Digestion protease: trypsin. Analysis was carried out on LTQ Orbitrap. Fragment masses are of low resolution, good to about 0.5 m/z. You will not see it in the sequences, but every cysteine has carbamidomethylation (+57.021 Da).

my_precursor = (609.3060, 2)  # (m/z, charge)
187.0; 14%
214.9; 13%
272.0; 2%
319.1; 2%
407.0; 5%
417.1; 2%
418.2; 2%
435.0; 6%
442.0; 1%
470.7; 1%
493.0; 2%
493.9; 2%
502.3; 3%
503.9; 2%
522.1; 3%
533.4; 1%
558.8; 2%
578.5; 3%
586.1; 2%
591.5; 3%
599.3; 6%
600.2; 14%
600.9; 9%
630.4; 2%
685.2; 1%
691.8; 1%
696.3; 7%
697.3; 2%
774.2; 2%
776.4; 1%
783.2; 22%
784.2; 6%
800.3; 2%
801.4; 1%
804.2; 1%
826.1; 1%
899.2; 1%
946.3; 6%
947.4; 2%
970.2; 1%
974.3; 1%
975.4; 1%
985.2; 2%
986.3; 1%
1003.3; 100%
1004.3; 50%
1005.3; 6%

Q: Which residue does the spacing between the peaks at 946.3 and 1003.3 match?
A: With a residue mass of 57.0, glycine (G) matches the gap of 57.0.

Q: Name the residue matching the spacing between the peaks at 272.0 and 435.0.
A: The gap equals 163.0 and corresponds to tyrosine (Y), which has a residue mass of 163.1.

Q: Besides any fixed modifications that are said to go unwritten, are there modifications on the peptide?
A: None.

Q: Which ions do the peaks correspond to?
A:
- 319.1: y3
- 696.3: y6
- 783.2: y7
- 946.3: y8
- 1003.3: y9
- 502.3: y9^2
- 558.8: y10^2
- 214.9: b2
- 272.0: b3
- 435.0: b4
- 522.1: b5
- 685.2: b6
- 899.2: b8
- 985.2: y9-H2O
- 187.0: a2
- 407.0: a4
- 600.2: parent-H2O^2
- 697.3: y6+i
- 784.2: y7+i
- 947.4: y8+i
- 1004.3: y9+i

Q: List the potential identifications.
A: TIGYSYDVATK
Probability correct: 99%
Also possible: none

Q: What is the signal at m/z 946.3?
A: Identity of m/z 946.3: y8 - the last 8 residues (YSYDVATK), charge 1+.

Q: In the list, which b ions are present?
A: b2, b3, b4, b5, b6 and b8.

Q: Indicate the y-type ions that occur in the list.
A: y3, y6, y7, y8, y9 and y10.

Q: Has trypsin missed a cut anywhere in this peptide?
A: Count: 0.